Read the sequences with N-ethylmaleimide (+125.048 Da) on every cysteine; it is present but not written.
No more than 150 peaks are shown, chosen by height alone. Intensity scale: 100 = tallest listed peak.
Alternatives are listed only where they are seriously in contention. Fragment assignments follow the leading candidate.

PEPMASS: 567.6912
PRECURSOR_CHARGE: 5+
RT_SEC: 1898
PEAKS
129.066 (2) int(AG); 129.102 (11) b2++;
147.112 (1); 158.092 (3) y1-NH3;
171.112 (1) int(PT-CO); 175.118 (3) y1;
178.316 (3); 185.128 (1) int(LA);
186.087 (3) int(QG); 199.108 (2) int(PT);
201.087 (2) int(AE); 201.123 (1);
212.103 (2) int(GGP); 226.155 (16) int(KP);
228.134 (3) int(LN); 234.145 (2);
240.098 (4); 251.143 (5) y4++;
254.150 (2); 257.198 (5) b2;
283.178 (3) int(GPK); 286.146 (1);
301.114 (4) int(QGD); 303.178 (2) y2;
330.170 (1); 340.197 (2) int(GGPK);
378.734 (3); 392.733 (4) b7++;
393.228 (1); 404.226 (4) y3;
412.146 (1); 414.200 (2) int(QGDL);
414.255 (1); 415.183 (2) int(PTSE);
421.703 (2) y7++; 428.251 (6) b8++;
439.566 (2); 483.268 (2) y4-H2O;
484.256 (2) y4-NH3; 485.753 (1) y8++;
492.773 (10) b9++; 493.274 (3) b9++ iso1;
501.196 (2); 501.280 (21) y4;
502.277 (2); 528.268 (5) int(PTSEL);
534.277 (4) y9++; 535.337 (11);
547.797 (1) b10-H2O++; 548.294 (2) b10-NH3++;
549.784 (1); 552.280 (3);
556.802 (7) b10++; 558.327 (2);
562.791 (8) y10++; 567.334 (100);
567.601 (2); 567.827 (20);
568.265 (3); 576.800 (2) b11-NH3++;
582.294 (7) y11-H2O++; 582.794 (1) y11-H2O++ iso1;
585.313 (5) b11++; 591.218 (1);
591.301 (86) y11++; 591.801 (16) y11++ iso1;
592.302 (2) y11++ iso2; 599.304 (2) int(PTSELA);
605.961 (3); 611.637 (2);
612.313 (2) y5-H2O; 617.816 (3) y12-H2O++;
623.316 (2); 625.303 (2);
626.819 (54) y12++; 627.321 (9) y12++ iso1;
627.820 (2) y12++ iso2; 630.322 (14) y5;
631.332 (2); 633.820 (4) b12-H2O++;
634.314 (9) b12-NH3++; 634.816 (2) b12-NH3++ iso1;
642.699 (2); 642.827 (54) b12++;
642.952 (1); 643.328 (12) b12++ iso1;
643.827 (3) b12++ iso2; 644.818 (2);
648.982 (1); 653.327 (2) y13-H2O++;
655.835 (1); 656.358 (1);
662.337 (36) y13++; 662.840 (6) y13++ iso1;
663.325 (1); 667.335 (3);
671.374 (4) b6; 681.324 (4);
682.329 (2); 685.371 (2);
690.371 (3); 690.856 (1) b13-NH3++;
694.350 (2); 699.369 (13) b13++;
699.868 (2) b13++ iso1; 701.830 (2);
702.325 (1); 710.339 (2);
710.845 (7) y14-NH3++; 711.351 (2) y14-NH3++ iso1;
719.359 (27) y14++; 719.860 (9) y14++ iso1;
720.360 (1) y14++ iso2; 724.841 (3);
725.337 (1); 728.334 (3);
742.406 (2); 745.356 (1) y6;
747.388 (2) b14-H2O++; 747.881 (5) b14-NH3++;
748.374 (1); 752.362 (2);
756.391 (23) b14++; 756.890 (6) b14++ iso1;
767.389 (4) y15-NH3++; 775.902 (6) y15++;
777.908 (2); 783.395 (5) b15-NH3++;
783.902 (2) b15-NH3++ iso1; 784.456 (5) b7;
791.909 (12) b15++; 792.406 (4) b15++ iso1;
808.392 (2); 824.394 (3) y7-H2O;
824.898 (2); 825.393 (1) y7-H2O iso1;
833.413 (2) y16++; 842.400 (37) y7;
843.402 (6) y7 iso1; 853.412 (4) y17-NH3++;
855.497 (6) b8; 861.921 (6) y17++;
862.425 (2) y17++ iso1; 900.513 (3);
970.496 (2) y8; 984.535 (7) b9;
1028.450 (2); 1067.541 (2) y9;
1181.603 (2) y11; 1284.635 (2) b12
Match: KKPTSELAEQGDLNAAGGPKPDEPTQR, near certain
PTMs: none; Monoisotopic mass: 2833.4206 Da; Explained intensity: 75%; Protein match: BY PROTMAP: gi|472582264|gb|EMS19960.1| SH3 domain protein [Rhodosporidium toruloides NP11] gi|647399630|emb|CDR44528.1| RHTO0S09e05622g1_1 [Rhodosporidium toruloides] (FGENESH: predicted gene_11.112, A0A0K3CMR4); Observed mass: 2833.420 Da

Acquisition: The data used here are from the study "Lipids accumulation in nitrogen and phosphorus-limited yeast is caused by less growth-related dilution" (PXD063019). The study covers Yarrowia lipolytica and Rhodotorula toruloides. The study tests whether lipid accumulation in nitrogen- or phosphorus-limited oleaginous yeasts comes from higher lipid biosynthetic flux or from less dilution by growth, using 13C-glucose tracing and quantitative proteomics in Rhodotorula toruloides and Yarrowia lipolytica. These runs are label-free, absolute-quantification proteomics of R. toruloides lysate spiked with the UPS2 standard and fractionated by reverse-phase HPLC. Conditions of this sample: strain: IFO0880; material: cells; method: label-free data-dependent acquisition, Orbitrap Fusion Lumos. Proteolytic enzyme: trypsin. Frag. method: HCD.